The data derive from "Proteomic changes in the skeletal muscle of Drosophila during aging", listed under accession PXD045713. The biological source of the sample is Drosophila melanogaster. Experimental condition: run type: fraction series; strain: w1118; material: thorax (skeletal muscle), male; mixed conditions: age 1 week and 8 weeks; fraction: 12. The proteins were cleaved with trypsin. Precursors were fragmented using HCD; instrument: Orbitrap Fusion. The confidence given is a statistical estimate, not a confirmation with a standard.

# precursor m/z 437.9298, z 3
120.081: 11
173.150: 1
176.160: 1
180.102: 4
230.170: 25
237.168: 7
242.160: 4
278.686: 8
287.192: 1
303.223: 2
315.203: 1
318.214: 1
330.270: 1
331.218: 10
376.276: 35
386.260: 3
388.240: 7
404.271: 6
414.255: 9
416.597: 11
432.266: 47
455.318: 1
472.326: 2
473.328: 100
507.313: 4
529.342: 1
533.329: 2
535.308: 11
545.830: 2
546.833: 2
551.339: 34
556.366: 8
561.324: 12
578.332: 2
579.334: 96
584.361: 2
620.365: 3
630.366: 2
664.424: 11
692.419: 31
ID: (+229.16)-TTFIM(+15.99)PK(+229.16) - 99%
Mods: a TMT 6/10/11-plex tag on the N-terminus, oxidation on M5 and a TMT 6/10/11-plex tag on K7; Formula: C55[13C]8H104N10[15N]2O15S; Precursor error: +0.1 ppm; Matched intensity: 88%; From protein: Bent, isoform F (bt, D1YSG0); Residues: 3851-3857; Species: Drosophila melanogaster; Observed mass: 1310.768 Da; Stretches of unproven order: none
Assignments: 120.081 [F immonium]; 230.170 [intact tag]; 237.168 [y2++]; 303.223 [a1]; 331.218 [b1]; 376.276 [y1]; 404.271 [a2]; 414.255 [b2-H2O]; 416.597 [prec-CH4SO+++]; 432.266 [b2]; 455.318 [y2-H2O]; 473.328 [y2]; 551.339 [a3]; 556.366 [y3-CH4SO]; 561.324 [b3-H2O]; 579.334 [b3]; 620.365 [y3]; 664.424 [a4]; 692.419 [b4]